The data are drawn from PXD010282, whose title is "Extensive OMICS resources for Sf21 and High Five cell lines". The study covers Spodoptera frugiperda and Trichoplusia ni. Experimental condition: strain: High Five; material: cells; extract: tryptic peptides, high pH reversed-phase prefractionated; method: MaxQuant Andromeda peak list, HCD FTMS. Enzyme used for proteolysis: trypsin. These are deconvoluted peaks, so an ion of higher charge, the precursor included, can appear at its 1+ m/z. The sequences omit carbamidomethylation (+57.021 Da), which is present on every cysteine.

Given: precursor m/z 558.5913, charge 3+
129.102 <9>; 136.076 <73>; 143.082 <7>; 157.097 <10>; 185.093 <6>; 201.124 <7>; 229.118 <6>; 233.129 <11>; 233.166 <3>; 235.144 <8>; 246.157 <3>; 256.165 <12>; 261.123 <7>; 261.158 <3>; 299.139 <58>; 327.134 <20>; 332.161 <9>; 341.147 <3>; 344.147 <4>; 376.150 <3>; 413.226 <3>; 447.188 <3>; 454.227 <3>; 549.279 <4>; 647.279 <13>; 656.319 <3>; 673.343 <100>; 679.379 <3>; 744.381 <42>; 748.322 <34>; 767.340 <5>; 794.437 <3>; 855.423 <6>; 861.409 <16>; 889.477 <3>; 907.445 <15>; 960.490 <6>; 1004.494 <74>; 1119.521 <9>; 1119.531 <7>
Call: YYVEDPYAPYHTR [confident]
Modifications: none
Molecular formula: C79H104N18O23
Calculated monoisotopic mass: 1672.7522 Da
Matched intensity: 73%
Bonds covered: 7 of 12
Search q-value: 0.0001
Source protein: Large ribosomal subunit protein bL35m (LOC113494708, A0A7E5VKV8)
Species: Trichoplusia ni
Order taken from the database: V3-E4, P9-Y10, H11-R13
Ions assigned: 136.076 [imm(Y)], 201.124 [internal-VE-CO], 229.118 [internal-VE], 233.129 [internal-PY-CO], 261.123 [internal-PY], 299.139 [a2+], 327.134 [b2+], 332.161 [internal-PYA], 344.147 [internal-VED], 376.150 [internal-DPY], 413.226 [y3+], 447.188 [internal-DPYA], 454.227 [y7++], 656.319 [y5-NH3+], 673.343 [y5+], 744.381 [y6+], 907.445 [y7+], 1004.494 [y8+], 1119.521 [y9+]